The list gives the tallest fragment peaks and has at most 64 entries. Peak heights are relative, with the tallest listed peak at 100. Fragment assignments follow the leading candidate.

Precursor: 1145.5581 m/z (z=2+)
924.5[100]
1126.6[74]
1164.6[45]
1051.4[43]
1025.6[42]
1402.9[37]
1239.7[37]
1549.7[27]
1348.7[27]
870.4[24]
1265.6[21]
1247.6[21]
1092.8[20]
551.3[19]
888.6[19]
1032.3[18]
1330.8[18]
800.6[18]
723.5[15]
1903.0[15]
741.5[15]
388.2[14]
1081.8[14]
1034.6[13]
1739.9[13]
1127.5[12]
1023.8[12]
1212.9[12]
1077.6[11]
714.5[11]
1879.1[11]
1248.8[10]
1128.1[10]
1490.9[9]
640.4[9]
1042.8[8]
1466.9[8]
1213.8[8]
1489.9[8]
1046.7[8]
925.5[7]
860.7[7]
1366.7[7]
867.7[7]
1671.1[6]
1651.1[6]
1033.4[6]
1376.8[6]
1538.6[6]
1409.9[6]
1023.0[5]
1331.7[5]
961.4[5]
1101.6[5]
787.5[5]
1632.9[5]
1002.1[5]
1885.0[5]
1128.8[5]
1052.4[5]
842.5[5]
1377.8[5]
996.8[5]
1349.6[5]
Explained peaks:
- y(8), 924.5
- y(10), 1126.6
- b(9), 1164.6
- b(8), 1051.4
- y(9), 1025.6
- y(12), 1402.9
- y(11), 1239.7
- y(13), 1549.7
- b(11)-H2O, 1348.7
- b(7)-H2O, 870.4
- b(10), 1265.6
- b(10)-H2O, 1247.6
- y(5), 551.3
- b(7), 888.6
- b(6)-H2O, 723.5
- b(15), 1903.0
- b(6), 741.5
- y(4), 388.2
- b(8)-NH3, 1034.6
- b(14), 1739.9
- y(10) iso1, 1127.5
- y(6), 714.5
- y(16), 1879.1
- b(10)-H2O iso1, 1248.8
- b(5), 640.4
- y(8) iso1, 925.5
- b(11), 1366.7
- y(14)-H2O, 1632.9
- b(15)-H2O, 1885.0
- b(8) iso1, 1052.4
Best candidate: [Carbamidomethyl]-PQENNTFYITTPIYYPSGK - possible
Precursor neutral mass: 2289.102 Da

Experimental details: Organism of origin: Bacillus subtilis subsp. subtilis str. 168. Recorded for this sample: strain: 168 trp+; material: cells; extract: trypsin digest; method: LTQ Orbitrap Elite, CID. Proteolysis was carried out with trypsin. Ion dissociation was performed by CID. Expect fragment mass errors of up to 0.5 m/z.